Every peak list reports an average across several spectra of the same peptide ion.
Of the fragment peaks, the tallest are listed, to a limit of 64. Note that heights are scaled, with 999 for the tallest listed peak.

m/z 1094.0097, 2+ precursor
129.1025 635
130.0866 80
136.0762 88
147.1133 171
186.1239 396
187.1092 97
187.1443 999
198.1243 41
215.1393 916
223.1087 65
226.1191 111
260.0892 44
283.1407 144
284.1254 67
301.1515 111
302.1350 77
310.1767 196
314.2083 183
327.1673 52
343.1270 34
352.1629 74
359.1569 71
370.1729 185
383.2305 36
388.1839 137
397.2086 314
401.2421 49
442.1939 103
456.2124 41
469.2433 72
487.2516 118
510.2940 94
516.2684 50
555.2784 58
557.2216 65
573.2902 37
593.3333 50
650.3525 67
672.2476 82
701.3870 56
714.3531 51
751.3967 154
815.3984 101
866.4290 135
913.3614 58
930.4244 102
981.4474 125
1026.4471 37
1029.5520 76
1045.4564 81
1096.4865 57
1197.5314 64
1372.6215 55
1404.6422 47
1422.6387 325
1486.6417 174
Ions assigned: 147.1133 = y(1) +K, 310.1767 = y(2) +Y, 397.2086 = y(3) +S, 510.2940 = y(4) +I, 714.3531 = y(6) +GM[Oxidation], 815.3984 = y(7) +T, 930.4244 = y(8) +D, 1045.4564 = y(9) +N[Deamidated], 1486.6417 = y(13), 215.1393 = b(2) +TI, 314.2083 = b(3) +V, 401.2421 = b(4) +S, 516.2684 = b(5) +D, 573.2902 = b(6) +G, 701.3870 = b(7) +K, 1372.6215 = b(13), 129.1025 = y(1)-H2O, 130.0866 = y(1)-NH3, 593.3333 = y(5)-CH4SO, 650.3525 = y(6)-CH4SO, 751.3967 = y(7)-CH4SO, 866.4290 = y(8)-CH4SO, 981.4474 = y(9)-CH4SO, 1096.4865 = y(10)-CH4SO, 1197.5314 = y(11)-CH4SO, 1422.6387 = y(13)-CH4SO, 383.2305 = b(4)-H2O, 555.2784 = b(6)-H2O, 187.1443 = a(2), 186.1239 = int(GK), 187.1092 = int(VS), 198.1243 = int(PQ-CO), 226.1191 = int(PQ), 260.0892 = int(SDG), 284.1254 = int(VSD-H2O), 301.1515 = int(DGK), 302.1350 = int(VSD), 327.1673 = int(PQT), 359.1569 = int(VSDG), 388.1839 = int(SDGK), 442.1939 = int(PQTD), 557.2216 = int(PQTDN[Deamidated]), 672.2476 = int(PQTDN[Deamidated]D), 136.0762 = immonium Y
Match: TIVSDGKPQTDN[Deamidated]DTGM[Oxidation]ISYK - almost certain
Molecular formula: C91H147N23O37S; Intensity explained: 88%; Bond coverage: 14 of 19; Protein match: Uncharacterized lipoprotein YgdI (ygdI, P65292); Residues: 34-53; Taxon: Escherichia coli; Residues the ladder does not order: T1-I2, P8-D11, G15-M16

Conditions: Taxon: Escherichia coli. Precursors were fragmented using HCD.